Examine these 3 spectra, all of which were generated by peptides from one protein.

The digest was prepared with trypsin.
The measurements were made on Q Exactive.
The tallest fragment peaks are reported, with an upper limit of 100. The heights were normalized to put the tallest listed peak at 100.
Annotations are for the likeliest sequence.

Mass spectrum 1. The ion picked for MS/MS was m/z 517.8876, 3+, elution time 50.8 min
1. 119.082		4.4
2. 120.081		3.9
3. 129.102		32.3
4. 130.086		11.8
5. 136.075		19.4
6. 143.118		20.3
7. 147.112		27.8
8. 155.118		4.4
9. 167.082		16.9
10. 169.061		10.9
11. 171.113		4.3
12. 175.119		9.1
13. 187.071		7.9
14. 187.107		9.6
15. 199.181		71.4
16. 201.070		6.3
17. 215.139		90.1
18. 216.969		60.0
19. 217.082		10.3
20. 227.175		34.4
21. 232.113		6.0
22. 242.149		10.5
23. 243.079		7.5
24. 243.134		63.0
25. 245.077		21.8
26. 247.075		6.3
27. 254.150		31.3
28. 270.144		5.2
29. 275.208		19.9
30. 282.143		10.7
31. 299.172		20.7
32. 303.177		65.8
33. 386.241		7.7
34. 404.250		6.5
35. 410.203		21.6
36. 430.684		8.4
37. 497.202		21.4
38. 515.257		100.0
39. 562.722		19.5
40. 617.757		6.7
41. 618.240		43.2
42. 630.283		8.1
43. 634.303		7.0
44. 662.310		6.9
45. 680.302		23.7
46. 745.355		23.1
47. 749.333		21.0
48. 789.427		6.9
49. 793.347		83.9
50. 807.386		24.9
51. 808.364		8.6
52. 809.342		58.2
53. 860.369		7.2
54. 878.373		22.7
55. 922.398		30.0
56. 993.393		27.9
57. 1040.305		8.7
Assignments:
129.10,y_1-H2O
130.09,y_1-NH3
147.11,y_1
169.06,b_2-H2O
187.07,b_2
275.21,y_2
282.14,b_3-H2O
299.17,internal-GLQ
386.24,y_3-H2O
404.25,y_3
410.20,b_4-H2O
430.68,y_7-H2O++
497.20,y_8++
562.72,y_9++
618.24,y_10-NH3++
634.30,y_5
749.33,y_6
860.37,y_7-H2O
878.37,y_7
993.39,y_8
Candidates:
1. EGLQMDEDDDEKK 99%

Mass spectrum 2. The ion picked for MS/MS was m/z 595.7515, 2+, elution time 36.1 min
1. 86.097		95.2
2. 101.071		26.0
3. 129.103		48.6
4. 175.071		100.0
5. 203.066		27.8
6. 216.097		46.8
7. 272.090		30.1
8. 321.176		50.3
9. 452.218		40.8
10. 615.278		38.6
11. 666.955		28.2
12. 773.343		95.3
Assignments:
101.07,immonium Q
129.10,y_1-H2O
175.07,a_2
203.07,b_2
216.10,internal-SQ
272.09,b_3-H2O
321.18,y_3
452.22,y_4
615.28,y_5
773.34,y_7
Candidates:
1. DSSQSAYMSSK 99%

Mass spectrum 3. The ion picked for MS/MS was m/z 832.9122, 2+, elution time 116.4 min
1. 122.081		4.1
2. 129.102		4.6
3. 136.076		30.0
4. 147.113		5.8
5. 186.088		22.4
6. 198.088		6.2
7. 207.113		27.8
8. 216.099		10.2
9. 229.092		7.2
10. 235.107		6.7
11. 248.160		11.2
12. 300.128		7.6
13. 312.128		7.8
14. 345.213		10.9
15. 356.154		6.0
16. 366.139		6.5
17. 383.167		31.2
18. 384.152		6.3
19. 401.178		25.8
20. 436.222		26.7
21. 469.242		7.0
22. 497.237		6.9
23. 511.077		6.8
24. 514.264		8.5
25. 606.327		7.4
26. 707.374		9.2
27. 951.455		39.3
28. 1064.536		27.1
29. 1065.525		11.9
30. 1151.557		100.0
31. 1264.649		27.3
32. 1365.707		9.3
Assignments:
129.10,y_1-H2O
147.11,y_1
186.09,b_2
198.09,internal-NT-H2O
216.10,internal-NT
229.09,internal-NN
248.16,y_2
300.13,b_3
383.17,b_4-H2O
384.15,b_4-NH3
401.18,b_4
436.22,y_4
497.24,b_5-NH3
514.26,b_5
606.33,y_6
707.37,y_7
951.46,y_9
1064.54,y_10
1151.56,y_11
1264.65,y_12
1365.71,y_13
Candidates:
1. ANNTLSIEDTGIGMTK 99%

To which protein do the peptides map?
HSP90 family member (HSP90_1, B8C637, Thalassiosira pseudonana).

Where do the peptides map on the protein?
ANNTLSIEDTGIGMTK (73-88), EGLQMDEDDDEKK (523-535), DSSQSAYMSSK (597-607).

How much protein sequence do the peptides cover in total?
6% coverage, from 40 of 706 residues.